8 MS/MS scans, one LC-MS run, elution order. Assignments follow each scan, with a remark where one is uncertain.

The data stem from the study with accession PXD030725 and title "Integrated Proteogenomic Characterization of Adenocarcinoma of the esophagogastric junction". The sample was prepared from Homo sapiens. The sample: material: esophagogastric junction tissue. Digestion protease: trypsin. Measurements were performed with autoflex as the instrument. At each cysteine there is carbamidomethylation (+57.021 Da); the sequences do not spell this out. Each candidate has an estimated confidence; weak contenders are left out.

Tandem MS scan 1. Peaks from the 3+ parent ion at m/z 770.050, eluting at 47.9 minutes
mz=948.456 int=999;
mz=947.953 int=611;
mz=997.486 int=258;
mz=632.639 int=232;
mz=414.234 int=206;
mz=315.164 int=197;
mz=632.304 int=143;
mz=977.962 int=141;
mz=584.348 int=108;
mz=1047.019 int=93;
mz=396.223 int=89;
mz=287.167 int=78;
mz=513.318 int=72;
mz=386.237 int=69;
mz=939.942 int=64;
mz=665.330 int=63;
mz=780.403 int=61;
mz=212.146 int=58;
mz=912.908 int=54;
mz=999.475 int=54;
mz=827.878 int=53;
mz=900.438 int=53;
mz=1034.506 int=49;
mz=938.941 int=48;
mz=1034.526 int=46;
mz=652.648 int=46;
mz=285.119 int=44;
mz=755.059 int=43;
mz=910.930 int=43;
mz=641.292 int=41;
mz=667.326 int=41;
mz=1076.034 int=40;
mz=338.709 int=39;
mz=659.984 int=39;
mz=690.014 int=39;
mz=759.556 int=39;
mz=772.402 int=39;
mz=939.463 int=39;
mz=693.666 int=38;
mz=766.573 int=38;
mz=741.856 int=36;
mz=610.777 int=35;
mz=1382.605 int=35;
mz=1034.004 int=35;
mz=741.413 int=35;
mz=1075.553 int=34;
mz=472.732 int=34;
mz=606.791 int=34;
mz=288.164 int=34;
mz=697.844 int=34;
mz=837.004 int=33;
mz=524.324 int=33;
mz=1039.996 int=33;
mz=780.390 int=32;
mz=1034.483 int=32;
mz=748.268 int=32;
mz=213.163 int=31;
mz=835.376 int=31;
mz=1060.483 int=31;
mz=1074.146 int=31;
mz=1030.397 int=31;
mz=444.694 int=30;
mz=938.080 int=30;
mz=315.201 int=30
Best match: SAGVVPTSQSLADMQDHAPAIGR
Estimated confidence: 90%
Modified residues: none
Molecular formula: C96H158N30O34S
Calculated mass: 2307.1277 Da
Taxon: Homo sapiens
Measured neutral mass: 2307.128 Da
Residues whose order the peaks leave open: S1-G3, P6-S10, A12-H17, P19-R23
Assignments: 513.318 y5 | 584.348 y6 | 641.292 y12^2 | 697.844 y13^2 | 947.953 y18^2 | 997.486 y19^2 | 1047.019 y20^2 | 315.164 b4 | 414.234 b5 | 632.304 y12-18^2 | 938.941 y18-18^2 | 396.223 b5-18 | 386.237 a5 | 948.456 y18^2 13C

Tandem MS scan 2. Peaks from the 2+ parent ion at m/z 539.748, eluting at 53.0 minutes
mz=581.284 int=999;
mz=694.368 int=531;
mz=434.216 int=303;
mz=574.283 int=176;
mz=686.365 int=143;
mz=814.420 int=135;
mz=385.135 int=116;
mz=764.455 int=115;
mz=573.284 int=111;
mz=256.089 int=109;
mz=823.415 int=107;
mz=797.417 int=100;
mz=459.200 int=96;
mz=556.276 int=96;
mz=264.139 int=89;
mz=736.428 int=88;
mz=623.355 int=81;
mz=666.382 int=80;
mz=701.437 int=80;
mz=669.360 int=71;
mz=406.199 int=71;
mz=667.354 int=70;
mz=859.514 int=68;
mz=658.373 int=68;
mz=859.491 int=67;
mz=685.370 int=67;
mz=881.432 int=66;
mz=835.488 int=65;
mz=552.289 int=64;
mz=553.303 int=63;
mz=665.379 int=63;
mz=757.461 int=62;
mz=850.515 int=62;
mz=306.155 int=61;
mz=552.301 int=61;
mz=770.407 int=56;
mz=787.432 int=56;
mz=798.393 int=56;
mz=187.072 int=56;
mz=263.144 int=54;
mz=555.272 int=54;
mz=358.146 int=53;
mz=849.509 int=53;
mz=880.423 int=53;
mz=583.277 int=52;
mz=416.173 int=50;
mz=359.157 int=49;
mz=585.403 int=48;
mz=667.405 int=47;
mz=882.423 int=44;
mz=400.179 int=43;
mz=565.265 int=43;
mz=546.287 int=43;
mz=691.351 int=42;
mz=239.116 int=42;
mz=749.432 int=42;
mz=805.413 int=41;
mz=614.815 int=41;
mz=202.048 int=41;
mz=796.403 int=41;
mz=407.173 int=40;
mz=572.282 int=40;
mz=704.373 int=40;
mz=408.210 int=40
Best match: TN[-17.0265]GEIFQMR
Estimated confidence: 75%
Measured neutral mass: 1077.481 Da
Assignments: 306.155 y2 | 434.216 y3 | 581.284 y4 | 694.368 y5 | 823.415 y6 | 880.423 y7 | 256.089 b3 | 385.135 b4 | 805.413 y6-18 | 407.173 FQM internal

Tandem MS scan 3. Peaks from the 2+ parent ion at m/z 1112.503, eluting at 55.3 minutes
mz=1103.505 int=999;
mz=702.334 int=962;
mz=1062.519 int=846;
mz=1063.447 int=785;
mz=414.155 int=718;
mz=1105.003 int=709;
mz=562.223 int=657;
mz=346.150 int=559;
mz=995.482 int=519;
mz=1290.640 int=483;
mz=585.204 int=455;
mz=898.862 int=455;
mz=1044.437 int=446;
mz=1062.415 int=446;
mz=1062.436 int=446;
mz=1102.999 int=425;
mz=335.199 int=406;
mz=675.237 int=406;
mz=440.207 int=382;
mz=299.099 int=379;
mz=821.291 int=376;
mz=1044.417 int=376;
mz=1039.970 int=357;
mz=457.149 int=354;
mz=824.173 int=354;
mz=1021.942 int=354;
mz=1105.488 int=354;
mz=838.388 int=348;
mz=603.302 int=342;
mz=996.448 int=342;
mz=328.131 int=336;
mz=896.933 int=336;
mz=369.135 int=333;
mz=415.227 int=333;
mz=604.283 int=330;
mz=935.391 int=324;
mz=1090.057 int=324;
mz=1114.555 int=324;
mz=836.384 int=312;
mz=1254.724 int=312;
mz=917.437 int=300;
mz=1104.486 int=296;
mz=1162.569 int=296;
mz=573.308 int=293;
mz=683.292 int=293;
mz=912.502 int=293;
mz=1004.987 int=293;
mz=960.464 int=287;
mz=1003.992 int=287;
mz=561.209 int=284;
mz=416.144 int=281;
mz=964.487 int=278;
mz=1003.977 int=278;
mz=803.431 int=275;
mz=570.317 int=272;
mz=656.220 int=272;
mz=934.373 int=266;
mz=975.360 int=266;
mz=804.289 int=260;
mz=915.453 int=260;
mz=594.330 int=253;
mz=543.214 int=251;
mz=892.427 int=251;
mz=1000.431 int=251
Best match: SESQEEMLQVFNVETHTSK at M+1
Estimated confidence: 65%
Measured neutral mass: 2222.991 Da (M+1 peak)
Assignments: 335.199 y3 | 573.308 y5 | 702.334 y6 | 915.453 y8 | 1062.519 y9 | 960.464 y16^2 | 1003.977 y17^2 | 561.209 b5 | 821.291 b7 | 934.373 b8 | 1062.436 b9 | 995.482 y17-17^2 | 414.155 b4-18 | 543.214 b5-18 | 1044.437 b9-18 | 1102.999 precursor-18^2 | 1103.505 precursor-17^2 | 1063.447 b9 13C

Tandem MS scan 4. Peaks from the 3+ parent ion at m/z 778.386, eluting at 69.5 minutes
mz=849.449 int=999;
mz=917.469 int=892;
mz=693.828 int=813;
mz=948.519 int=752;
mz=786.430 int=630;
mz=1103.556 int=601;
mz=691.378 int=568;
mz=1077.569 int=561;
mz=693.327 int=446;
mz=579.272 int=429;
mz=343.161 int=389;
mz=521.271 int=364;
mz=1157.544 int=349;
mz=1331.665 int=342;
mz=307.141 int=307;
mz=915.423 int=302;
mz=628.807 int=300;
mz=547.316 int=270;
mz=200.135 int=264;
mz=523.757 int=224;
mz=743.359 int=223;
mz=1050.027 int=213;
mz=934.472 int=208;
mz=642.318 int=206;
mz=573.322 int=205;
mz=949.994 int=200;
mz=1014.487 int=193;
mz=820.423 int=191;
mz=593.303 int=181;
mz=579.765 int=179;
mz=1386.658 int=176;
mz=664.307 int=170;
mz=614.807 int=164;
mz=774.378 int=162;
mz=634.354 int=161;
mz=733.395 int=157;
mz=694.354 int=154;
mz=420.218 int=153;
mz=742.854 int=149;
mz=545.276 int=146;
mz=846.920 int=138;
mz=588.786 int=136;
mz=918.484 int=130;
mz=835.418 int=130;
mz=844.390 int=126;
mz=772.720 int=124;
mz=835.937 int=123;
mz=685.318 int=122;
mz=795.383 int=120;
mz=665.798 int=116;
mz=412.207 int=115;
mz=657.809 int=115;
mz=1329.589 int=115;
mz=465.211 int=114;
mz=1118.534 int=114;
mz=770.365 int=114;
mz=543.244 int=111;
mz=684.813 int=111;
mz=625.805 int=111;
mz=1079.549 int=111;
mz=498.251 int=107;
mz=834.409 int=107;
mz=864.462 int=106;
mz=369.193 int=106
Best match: AYW[+15.9949]QVHLDQVEVASGLTLCK
Estimated confidence: 70%
Measured neutral mass: 2332.136 Da
Assignments: 307.141 y2 | 521.271 y4 | 634.354 y5 | 691.378 y6 | 849.449 y8 | 948.519 y9 | 1077.569 y10 | 835.418 y15^2 | 1050.027 y18^2 | 664.307 b5 | 1157.544 b9 | 579.272 b9^2 | 628.807 b10^2 | 693.327 b11^2 | 742.854 b12^2 | 684.813 b11-17^2 | 772.720 precursor-17^3 | 343.161 DQV internal | 685.318 b11-17^2 13C | 743.359 b12^2 13C

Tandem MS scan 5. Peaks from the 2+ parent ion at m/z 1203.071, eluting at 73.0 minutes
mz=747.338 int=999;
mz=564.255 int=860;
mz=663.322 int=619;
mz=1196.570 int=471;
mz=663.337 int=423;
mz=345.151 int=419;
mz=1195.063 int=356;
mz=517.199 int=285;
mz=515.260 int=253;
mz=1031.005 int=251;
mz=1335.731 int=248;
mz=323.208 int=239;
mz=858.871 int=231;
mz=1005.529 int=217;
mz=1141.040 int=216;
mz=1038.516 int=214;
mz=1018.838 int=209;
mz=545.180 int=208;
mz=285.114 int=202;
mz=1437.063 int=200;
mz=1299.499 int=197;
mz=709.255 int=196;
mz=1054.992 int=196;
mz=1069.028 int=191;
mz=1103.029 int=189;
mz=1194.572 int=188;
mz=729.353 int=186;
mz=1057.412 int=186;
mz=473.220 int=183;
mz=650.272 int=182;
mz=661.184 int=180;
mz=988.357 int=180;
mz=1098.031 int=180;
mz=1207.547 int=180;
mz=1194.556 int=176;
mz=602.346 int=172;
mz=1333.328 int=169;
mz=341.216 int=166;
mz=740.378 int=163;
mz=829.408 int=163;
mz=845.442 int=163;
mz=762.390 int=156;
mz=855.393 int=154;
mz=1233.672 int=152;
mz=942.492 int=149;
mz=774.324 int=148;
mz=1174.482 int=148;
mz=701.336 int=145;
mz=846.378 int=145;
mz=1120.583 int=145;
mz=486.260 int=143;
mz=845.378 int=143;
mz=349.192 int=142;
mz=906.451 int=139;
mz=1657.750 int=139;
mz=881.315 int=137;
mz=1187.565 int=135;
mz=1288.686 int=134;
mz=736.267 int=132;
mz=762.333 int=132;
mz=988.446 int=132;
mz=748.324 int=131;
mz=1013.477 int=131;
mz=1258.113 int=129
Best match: AICLGDVDNDTLNELVVGDTSGK
Estimated confidence: 85%
Modified residues: only the fixed ones
Molecular formula: C99H165N27O40S
Calculated mass: 2404.1428 Da
Taxon: Homo sapiens
Measured neutral mass: 2404.127 Da
Residues whose order the peaks leave open: A1-C3, L4-G5, D6-V7, D8-T11, L12-L15, G18-K23
Assignments: 564.255 y6 | 663.337 y7 | 762.390 y8 | 1031.005 y20^2 | 345.151 b3 | 515.260 b5 | 729.353 b7 | 1174.482 b11 | 1194.572 precursor-17^2

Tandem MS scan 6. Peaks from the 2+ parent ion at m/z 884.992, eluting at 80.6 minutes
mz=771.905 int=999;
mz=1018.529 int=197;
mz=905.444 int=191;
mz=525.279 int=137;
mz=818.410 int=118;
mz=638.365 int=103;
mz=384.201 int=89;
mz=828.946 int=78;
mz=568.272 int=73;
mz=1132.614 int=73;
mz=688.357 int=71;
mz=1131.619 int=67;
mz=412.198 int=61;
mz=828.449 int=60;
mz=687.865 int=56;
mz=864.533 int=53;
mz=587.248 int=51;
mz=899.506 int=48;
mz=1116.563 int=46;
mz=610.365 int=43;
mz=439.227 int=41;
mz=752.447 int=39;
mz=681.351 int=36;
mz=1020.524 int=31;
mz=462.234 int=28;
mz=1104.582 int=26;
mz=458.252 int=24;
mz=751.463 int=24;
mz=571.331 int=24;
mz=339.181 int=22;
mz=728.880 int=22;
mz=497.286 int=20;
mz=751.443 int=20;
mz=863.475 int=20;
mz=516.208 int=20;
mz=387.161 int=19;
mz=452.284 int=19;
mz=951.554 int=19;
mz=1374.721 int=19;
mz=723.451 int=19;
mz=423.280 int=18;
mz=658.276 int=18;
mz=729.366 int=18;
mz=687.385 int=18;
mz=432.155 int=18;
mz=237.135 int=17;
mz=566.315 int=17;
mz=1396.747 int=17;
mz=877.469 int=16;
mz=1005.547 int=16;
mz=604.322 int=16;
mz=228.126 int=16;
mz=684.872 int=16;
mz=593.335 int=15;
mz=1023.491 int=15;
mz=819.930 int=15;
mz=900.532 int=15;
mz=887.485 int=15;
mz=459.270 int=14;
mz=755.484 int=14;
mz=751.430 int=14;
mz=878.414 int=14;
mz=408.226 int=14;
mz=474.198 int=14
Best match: LLPAGWILSHLETYR
Estimated confidence: 99%
Modified residues: none
Molecular formula: C84H129N21O21
Calculated mass: 1767.9672 Da
Taxon: Homo sapiens
Measured neutral mass: 1767.969 Da
Residues whose order the peaks leave open: P3-A4, T13-R15
Assignments: 439.227 y3 | 568.272 y4 | 681.351 y5 | 818.410 y6 | 905.444 y7 | 1018.529 y8 | 1131.619 y9 | 566.315 y9^2 | 1374.721 y11 | 687.865 y11^2 | 771.905 y13^2 | 828.449 y14^2 | 452.284 b5 | 638.365 b6 | 751.443 b7 | 864.533 b8 | 951.554 b9 | 819.930 y14-17^2 | 723.451 a7 | 412.198 PAGW internal | 525.279 PAGWI internal | 828.946 y14^2 13C | 1132.614 y9 13C

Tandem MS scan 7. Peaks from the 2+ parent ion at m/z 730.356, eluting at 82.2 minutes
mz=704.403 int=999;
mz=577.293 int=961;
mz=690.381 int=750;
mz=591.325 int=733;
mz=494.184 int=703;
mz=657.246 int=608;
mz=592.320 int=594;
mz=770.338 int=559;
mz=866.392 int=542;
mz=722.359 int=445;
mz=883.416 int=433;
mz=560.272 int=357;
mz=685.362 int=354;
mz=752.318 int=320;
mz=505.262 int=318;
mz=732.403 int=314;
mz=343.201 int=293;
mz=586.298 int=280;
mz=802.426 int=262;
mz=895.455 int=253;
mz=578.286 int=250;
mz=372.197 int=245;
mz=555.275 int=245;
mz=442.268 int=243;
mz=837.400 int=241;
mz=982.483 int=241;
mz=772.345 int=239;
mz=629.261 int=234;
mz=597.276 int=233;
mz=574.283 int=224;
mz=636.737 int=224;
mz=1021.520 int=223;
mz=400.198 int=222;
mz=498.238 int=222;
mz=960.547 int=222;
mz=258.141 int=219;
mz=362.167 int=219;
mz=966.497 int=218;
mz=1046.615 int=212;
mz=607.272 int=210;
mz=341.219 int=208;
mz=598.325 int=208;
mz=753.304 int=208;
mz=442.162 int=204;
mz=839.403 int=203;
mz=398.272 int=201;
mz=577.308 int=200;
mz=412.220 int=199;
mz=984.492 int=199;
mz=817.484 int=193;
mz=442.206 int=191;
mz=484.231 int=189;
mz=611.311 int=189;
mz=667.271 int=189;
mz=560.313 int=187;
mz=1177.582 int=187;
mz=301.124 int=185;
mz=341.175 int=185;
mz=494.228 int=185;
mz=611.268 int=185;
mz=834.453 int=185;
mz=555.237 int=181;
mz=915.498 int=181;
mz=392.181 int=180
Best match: SQYDYILPQVSF
Estimated confidence: 85%
Modified residues: none
Molecular formula: C69H98N14O21
Calculated mass: 1458.7031 Da
Measured neutral mass: 1458.697 Da
Residues whose order the peaks leave open: S1-D4, P8-F12
Assignments: 577.293 y5 | 690.381 y6 | 494.184 b4 | 657.246 b5 | 770.338 b6 | 883.416 b7 | 560.272 y5-17 | 752.318 b6-18 | 753.304 b6-17 | 866.392 b7-17 | 392.181 DYI internal | 442.162 YDY internal | 505.262 DYIL internal

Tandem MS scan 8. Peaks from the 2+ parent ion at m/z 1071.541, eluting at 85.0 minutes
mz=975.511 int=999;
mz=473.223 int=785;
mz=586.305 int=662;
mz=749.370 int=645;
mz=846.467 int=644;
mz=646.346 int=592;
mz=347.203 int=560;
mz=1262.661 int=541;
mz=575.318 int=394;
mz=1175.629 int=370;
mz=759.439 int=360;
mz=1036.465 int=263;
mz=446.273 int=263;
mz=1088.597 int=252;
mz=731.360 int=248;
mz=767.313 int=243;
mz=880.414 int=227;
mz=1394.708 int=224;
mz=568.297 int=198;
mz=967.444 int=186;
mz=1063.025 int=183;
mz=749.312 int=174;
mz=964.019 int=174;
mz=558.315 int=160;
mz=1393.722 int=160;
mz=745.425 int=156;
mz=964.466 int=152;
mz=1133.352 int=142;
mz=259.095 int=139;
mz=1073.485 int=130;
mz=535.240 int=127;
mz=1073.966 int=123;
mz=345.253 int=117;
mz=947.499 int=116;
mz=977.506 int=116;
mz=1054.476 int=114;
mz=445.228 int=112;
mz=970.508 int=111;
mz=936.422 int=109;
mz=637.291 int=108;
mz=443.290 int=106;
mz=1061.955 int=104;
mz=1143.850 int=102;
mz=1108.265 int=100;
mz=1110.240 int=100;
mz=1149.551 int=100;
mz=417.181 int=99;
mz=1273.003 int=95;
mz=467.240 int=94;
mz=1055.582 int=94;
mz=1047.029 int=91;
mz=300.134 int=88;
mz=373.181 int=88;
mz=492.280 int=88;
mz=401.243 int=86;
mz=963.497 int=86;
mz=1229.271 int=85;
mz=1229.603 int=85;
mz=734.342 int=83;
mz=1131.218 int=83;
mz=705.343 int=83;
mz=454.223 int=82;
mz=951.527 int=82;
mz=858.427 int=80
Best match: TIE[+14.0157]EVYMSSIESLAEVTAR
Estimated confidence: 20%
Alternative assignments: TIEE[+14.0157]VYMSSIESLAEVTAR, probability 20%
Measured neutral mass: 2141.067 Da
Assignments (first sequence): 347.203 y3 | 446.273 y4 | 575.318 y5 | 646.346 y6 | 759.439 y7 | 846.467 y8 | 975.511 y9 | 1088.597 y10 | 1175.629 y11 | 1262.661 y12 | 964.466 y17^2 | 586.305 b5 | 749.370 b6 | 880.414 b7 | 967.444 b8 | 1054.476 b9 | 568.297 b5-18 | 731.360 b6-18 | 1036.465 b9-18 | 1149.551 b10-18 | 558.315 a5 | 1063.025 precursor-17^2 | 535.240 E[+14.0157]EVY internal